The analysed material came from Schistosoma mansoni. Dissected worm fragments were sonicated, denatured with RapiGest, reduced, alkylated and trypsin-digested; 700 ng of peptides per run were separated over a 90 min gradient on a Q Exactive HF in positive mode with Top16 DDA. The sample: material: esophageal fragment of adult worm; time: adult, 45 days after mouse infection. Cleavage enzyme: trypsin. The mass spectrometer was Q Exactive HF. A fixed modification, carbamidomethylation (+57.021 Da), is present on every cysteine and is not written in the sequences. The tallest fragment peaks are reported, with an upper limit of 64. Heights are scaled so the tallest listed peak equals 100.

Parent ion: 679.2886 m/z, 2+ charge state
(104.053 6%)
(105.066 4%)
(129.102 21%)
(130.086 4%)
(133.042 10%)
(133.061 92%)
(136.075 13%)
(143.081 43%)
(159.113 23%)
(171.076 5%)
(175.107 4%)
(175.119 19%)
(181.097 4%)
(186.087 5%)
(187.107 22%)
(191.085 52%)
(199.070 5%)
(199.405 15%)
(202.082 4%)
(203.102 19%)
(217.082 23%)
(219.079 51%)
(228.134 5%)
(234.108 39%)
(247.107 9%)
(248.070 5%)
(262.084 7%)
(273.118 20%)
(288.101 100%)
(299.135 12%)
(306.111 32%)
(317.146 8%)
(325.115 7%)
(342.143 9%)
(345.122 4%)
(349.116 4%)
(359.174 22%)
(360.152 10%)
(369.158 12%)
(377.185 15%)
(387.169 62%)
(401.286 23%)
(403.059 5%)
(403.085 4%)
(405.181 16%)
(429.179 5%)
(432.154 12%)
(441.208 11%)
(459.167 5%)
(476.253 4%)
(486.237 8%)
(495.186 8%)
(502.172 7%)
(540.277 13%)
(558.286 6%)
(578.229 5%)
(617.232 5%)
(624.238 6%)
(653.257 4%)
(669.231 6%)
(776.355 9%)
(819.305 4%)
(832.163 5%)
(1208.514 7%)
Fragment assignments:
133.061,y(1) +N
234.108,y(2) +T
495.186,y(4) +CT
653.257,y(6) +AS
219.079,b(2) +SM
306.111,b(3) +S
405.181,b(4) +V
776.355,b(8)
217.082,y(2)-NH3
317.146,y(3)-H2O
288.101,b(3)-H2O
387.169,b(4)-H2O
486.237,b(5)-H2O
191.085,a(2)
377.185,a(4)
159.113,int(SV-CO)
175.107,int(TT-CO)
186.087,int(NA)
187.107,int(SV)
202.082,int(SN)
203.102,int(TT)
248.070,int(SC)
262.084,int(CT)
273.118,int(SNA)
349.116,int(SCT)
360.152,int(SNAS)
104.053,M immonium
133.042,C(cam) immonium
Best candidate: SMSVVSNASCTTN
Reliability: very high
Modifications: only the fixed ones | Elemental formula: C51H88N16O23S2 | Monoisotopic mass: 1356.5650 Da | Intensity explained: 65% | Cleavages seen: 8 of 12 | Measured neutral mass: 1356.563 Da | Cleavage: one end was not made by the enzyme | Stretches of unproven order: S1-M2, V5-N7, C10-T11